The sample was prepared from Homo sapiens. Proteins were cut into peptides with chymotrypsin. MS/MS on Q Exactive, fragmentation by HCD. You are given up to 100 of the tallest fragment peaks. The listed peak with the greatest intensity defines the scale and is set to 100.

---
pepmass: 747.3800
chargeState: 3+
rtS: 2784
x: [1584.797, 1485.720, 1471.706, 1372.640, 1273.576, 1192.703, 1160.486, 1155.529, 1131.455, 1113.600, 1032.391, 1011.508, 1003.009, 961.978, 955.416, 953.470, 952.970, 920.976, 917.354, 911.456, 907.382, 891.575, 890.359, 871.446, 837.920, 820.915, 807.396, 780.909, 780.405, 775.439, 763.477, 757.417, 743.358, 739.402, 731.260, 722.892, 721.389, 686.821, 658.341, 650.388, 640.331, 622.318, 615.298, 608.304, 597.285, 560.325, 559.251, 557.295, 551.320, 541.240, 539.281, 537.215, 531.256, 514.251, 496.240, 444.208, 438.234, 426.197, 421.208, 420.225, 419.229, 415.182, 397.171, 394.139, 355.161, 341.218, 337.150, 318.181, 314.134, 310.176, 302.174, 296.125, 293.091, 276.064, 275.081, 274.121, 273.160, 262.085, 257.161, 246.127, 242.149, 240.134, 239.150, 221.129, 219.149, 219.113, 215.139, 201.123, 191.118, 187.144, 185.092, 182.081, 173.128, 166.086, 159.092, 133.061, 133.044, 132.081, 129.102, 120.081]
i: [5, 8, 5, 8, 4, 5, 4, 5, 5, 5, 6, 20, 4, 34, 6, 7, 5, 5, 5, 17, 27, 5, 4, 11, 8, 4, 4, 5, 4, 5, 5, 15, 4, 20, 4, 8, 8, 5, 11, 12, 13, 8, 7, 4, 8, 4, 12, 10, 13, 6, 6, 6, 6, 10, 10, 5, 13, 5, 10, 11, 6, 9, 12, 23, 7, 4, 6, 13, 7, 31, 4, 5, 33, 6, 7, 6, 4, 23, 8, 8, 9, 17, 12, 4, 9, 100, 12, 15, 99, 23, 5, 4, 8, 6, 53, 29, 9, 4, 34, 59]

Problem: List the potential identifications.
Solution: AFVTFDDHDSVDKIVIQKY (confidence 99%)

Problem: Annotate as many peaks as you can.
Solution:
ion	m/z
F immonium	120.081
y1	182.081
a2	191.118
b2	219.113
y2	310.176
b3	318.181
internal VIQ	341.218
b4	419.229
y3-H2O	420.225
y3-NH3	421.208
y3	438.234
y4	551.320
y5	650.388
y12²⁺	722.892
y6	763.477
y13²⁺	780.405
y13²⁺ isotope	780.909
y14²⁺	837.920
y7	891.575
y15²⁺	911.456
y16-H2O²⁺	952.970
y16-NH3²⁺	953.470
y16²⁺	961.978
y17-NH3²⁺	1003.009
y17²⁺	1011.508
y10	1192.703